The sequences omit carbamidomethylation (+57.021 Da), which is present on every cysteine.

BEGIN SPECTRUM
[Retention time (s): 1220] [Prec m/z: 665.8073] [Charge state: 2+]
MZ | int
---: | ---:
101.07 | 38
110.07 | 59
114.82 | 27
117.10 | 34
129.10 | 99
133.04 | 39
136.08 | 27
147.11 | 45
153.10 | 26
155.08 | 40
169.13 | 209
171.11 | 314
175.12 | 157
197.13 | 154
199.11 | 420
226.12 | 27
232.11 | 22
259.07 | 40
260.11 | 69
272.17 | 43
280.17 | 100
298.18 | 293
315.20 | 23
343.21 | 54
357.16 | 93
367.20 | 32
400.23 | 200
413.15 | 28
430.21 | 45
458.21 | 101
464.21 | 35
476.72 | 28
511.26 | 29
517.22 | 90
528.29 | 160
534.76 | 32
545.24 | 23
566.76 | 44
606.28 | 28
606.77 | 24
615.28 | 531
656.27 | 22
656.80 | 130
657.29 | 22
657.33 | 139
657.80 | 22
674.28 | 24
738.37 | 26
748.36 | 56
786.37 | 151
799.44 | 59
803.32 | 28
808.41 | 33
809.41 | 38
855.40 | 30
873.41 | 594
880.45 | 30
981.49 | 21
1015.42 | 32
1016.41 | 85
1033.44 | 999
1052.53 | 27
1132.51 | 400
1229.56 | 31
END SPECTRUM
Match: TPVCSEEQGPAR
Confidence: high
Lower-ranked matches: none in contention
Calculated mass: 1329.5983 Da
Precursor mass error: +1.3 ppm
Backbone bonds with an ion: 10 of 11
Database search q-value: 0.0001
From protein: TBC1 domain family member 2B (Tbc1d2b, Q3U0J8)
Residues: 553-564
Observed mass: 1329.600 Da
Peak labels:
175.12 y1
343.21 y3
400.23 y4
528.29 y5
657.33 y6
786.37 y7
873.41 y8
1033.44 y9
517.22 y9++
1132.51 y10
566.76 y10++
1229.56 y11
615.28 y11++
199.11 b2
298.18 b3
458.21 b4
545.24 b5
674.28 b6
803.32 b7
511.26 y5-NH3
855.40 y8-H2O
1015.42 y9-H2O
1016.41 y9-NH3
606.28 y11-H2O++
606.77 y11-NH3++
280.17 b3-H2O
656.27 b6-H2O
171.11 a2
430.21 a4
656.80 p-H2O++
155.08 internal GP
169.13 internal PV-CO
197.13 internal PV
226.12 internal GPA
232.11 internal VC-CO
260.11 internal VC
357.16 internal PVC
101.07 immonium Q
133.04 immonium C(cam)

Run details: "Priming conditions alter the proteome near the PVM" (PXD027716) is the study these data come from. Sample: Mus musculus. The digestion used trypsin. Instrument and fragmentation method: Q Exactive HF, HCD.